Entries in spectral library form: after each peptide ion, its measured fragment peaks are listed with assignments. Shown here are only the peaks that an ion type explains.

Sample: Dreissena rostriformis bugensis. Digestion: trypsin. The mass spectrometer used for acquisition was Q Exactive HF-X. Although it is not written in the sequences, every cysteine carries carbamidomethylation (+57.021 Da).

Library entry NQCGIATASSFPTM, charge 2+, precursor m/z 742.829
101.071 ... 78 = immonium Q
104.054 ... 42 = immonium M
120.081 ... 593 = immonium F
133.043 ... 89 = immonium C(cam)
226.083 ... 86 = b2-NH3
233.097 ... 63 = y2-H2O
243.110 ... 150 = b2
251.106 ... 363 = y2
330.147 ... 163 = y3-H2O
348.159 ... 999 = y3
402.183 ... 58 = CGIA internal
403.141 ... 60 = b3
443.136 ... 43 = b4-NH3
460.165 ... 120 = b4
495.234 ... 59 = y4
545.255 ... 66 = a5
573.249 ... 96 = b5
627.256 ... 48 = b6-NH3
644.287 ... 89 = b6
745.334 ... 53 = b7
798.359 ... 63 = b8-H2O
Confidence: very high, 99%